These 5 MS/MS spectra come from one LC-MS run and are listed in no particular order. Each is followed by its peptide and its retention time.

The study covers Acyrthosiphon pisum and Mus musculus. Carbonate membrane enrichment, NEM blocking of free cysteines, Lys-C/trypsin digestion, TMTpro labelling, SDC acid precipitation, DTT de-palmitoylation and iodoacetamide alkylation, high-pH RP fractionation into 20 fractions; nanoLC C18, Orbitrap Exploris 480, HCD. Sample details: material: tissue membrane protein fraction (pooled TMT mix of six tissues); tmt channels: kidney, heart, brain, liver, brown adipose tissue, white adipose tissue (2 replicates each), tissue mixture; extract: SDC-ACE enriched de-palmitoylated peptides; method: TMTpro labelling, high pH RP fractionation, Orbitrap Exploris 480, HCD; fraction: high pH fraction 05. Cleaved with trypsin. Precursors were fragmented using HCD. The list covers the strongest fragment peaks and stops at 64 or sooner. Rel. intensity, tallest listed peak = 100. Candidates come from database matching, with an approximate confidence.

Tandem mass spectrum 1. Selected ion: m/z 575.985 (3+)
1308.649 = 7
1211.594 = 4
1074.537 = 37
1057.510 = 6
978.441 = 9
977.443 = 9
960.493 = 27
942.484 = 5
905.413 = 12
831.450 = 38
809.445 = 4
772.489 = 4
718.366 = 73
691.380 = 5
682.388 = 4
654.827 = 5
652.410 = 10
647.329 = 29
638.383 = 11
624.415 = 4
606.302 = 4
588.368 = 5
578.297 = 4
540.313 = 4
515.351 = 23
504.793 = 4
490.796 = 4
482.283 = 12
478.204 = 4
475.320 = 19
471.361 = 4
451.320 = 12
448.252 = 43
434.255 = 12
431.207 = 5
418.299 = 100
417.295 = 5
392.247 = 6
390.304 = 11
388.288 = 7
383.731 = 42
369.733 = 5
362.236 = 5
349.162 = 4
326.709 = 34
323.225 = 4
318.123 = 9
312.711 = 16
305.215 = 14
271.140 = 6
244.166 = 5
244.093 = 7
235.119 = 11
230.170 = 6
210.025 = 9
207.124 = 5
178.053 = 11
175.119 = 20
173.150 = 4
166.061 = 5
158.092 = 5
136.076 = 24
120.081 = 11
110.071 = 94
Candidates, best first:
  [+304.2071]-LPHNEIAAQIC[+57.0215]R: very high
Peak identities: 110.071 -> imm H | 158.092 -> y1-17 | 175.119 -> y1 | 207.124 -> int(PH-28) | 235.119 -> int(PH) | 244.093 -> int(NE) | 271.140 -> int(AAQ) | 305.215 -> intact tag | 318.123 -> y2-17 | 326.709 -> b3^2 | 349.162 -> int(PHN) | 383.731 -> b4^2 | 390.304 -> a1 | 418.299 -> b1 | 431.207 -> y3-17 | 448.252 -> b5^2 | 478.204 -> int(PHNE) | 504.793 -> b6^2 | 515.351 -> b2 | 540.313 -> b7^2 | 606.302 -> y10^2 | 624.415 -> a3 | 647.329 -> y5 | 652.410 -> b3 | 654.827 -> y11^2 | 718.366 -> y6 | 831.450 -> y7 | 942.484 -> y8-18 | 960.493 -> y8 | 1057.510 -> y9-17 | 1074.537 -> y9 | 1211.594 -> y10 | 1308.649 -> y11
Recorded at 58.9 min

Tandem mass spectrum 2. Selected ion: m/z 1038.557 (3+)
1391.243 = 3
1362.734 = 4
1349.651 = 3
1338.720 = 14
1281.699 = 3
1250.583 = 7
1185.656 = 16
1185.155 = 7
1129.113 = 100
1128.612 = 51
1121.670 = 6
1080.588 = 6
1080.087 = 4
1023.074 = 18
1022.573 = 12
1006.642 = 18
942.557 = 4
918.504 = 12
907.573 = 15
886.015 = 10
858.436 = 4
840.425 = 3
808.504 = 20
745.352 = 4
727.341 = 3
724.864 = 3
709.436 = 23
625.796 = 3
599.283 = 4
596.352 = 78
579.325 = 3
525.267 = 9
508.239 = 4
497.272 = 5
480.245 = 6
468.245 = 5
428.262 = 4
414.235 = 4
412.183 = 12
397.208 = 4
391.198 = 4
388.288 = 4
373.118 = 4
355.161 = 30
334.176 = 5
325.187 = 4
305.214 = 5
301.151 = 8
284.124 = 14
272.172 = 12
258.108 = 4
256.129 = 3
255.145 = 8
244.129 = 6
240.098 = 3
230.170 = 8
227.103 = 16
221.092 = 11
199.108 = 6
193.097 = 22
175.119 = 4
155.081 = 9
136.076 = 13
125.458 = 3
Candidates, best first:
  GYLGPEQLPDC[+57.0215]LK[+304.2071]GC[+57.0215]DVVVIPAGVPR: very high
Peak identities: 136.076 -> imm Y | 155.081 -> int(GP) | 175.119 -> y1 | 193.097 -> a2 | 199.108 -> int(PE-28) | 221.092 -> b2 | 227.103 -> int(PE) | 240.098 -> int(EQ-18) | 255.145 -> y2-17 | 258.108 -> int(EQ) | 272.172 -> y2 | 284.124 -> int(GPE) | 305.214 -> intact tag | 325.187 -> int(PAGV) | 334.176 -> b3 | 355.161 -> int(PEQ) | 373.118 -> int(PDC[+57.0215]) | 391.198 -> b4 | 397.208 -> int(LGPE) | 412.183 -> int(GPEQ) | 428.262 -> y4 | 468.245 -> int(PEQL) | 579.325 -> y6-17 | 596.352 -> y6 | 599.283 -> b6-18 | 709.436 -> y7 | 727.341 -> b7-18 | 745.352 -> b7 | 808.504 -> y8 | 840.425 -> b8-18 | 858.436 -> b8 | 886.015 -> y14^2 | 907.573 -> y9 | 918.504 -> int(PDC[+57.0215]LK[+304.2071]) | 942.557 -> y15^2 | 1006.642 -> y10 | 1022.573 -> y16^2 | 1023.074 -> y16^2 isotope | 1080.087 -> y17^2 | 1080.588 -> y17^2 isotope | 1121.670 -> y11 | 1128.612 -> y18^2 | 1129.113 -> y18^2 isotope | 1185.155 -> y19^2 | 1185.656 -> y19^2 isotope | 1281.699 -> y12 | 1338.720 -> y13
Recorded at 85.1 min

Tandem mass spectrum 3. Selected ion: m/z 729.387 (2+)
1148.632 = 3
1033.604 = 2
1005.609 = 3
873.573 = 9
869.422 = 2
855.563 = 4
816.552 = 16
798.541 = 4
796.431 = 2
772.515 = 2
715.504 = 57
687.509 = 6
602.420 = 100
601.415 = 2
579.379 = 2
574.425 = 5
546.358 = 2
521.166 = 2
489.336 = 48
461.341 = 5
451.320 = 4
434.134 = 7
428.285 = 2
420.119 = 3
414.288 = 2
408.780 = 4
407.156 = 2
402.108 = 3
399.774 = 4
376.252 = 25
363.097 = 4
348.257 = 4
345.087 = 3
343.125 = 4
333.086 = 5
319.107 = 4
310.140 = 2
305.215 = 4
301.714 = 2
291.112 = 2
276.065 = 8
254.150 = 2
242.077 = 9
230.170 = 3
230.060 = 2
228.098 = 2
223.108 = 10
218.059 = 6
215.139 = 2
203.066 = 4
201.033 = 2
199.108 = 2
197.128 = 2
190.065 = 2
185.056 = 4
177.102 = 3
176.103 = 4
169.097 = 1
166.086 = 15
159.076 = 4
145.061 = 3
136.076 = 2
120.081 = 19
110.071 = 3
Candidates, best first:
  [+304.2071]-AILITGC[+57.0215]DSGF: very high
Peak identities: 120.081 -> imm F | 145.061 -> int(SG) | 159.076 -> int(TG) | 166.086 -> y1 | 185.056 -> int(DS-18) | 190.065 -> int(GC[+57.0215]-28) | 197.128 -> int(IT-18) | 203.066 -> int(DS) | 215.139 -> int(IT) | 218.059 -> int(GC[+57.0215]) | 223.108 -> y2 | 276.065 -> int(C[+57.0215]D) | 305.215 -> intact tag | 310.140 -> y3 | 319.107 -> int(TGC[+57.0215]) | 333.086 -> int(GC[+57.0215]D) | 345.087 -> int(C[+57.0215]DS-18) | 348.257 -> a1 | 363.097 -> int(C[+57.0215]DS) | 376.252 -> b1 | 407.156 -> y4-18 | 420.119 -> int(GC[+57.0215]DS) | 434.134 -> int(TGC[+57.0215]D) | 461.341 -> a2 | 489.336 -> b2 | 574.425 -> a3 | 602.420 -> b3 | 687.509 -> a4 | 715.504 -> b4 | 798.541 -> b5-18 | 816.552 -> b5 | 855.563 -> b6-18 | 873.573 -> b6 | 1005.609 -> a7 | 1033.604 -> b7 | 1148.632 -> b8
Recorded at 85.9 min

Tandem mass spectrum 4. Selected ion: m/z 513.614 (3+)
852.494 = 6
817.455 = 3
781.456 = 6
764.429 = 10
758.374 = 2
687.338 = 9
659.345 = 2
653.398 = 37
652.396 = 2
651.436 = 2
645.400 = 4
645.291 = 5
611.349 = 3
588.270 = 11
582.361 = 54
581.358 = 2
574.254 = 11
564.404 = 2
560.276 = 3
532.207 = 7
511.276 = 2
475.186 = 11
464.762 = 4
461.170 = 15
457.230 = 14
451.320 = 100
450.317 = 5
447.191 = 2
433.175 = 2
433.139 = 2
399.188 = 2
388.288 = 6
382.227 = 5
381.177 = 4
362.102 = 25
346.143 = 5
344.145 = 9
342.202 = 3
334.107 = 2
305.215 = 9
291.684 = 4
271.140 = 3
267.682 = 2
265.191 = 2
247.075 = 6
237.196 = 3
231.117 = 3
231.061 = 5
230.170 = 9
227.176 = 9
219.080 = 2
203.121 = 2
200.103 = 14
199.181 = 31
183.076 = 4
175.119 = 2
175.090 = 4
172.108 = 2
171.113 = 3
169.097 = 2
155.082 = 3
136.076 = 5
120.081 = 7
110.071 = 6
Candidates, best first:
  LIDDMVAQAMK[+304.2071]: very high
Peak identities: 171.113 -> int(VA) | 172.108 -> int(AQ-28) | 199.181 -> a2 | 200.103 -> int(AQ) | 203.121 -> int(MV-28) | 219.080 -> int(DM-28) | 227.176 -> b2 | 231.061 -> int(DD) | 231.117 -> int(MV) | 247.075 -> int(DM) | 271.140 -> int(AQA) | 291.684 -> y2^2 | 305.215 -> intact tag | 342.202 -> b3 | 344.145 -> int(IDD) | 346.143 -> int(DMV) | 362.102 -> int(DDM) | 451.320 -> y1 | 457.230 -> b4 | 461.170 -> int(DDMV) | 475.186 -> int(IDDM) | 560.276 -> a5 | 582.361 -> y2 | 588.270 -> b5 | 653.398 -> y3 | 659.345 -> a6 | 687.338 -> b6 | 758.374 -> b7 | 764.429 -> y4-17 | 781.456 -> y4 | 852.494 -> y5
Recorded at 74.0 min

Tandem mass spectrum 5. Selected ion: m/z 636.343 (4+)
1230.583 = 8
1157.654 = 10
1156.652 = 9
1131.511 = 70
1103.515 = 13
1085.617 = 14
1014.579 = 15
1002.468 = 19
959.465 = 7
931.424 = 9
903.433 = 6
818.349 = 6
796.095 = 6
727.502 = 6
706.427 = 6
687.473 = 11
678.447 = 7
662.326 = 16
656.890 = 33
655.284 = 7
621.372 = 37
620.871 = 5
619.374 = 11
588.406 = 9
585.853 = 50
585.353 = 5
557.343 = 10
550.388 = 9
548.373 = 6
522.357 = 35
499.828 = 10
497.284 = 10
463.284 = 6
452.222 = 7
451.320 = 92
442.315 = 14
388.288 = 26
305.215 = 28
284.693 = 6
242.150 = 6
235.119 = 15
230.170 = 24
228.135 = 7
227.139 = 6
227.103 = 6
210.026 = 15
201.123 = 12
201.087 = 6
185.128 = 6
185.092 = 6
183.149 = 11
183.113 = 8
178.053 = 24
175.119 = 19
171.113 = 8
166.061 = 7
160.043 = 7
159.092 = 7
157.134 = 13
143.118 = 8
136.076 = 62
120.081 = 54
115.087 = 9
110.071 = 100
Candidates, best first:
  GDYYRYLAEVAAGDDK[+304.2071]K[+304.2071]: very high
Peak identities: 136.076 -> imm Y | 242.150 -> int(VAA) | 305.215 -> intact tag | 442.315 -> y2^2 | 451.320 -> y1 | 499.828 -> y3^2 | 557.343 -> y4^2 | 585.853 -> y5^2 | 621.372 -> y6^2 | 655.284 -> b5 | 656.890 -> y7^2 | 706.427 -> y8^2 | 818.349 -> b6 | 903.433 -> a7 | 931.424 -> b7 | 1002.468 -> b8 | 1103.515 -> a9 | 1131.511 -> b9 | 1230.583 -> b10
Recorded at 73.5 min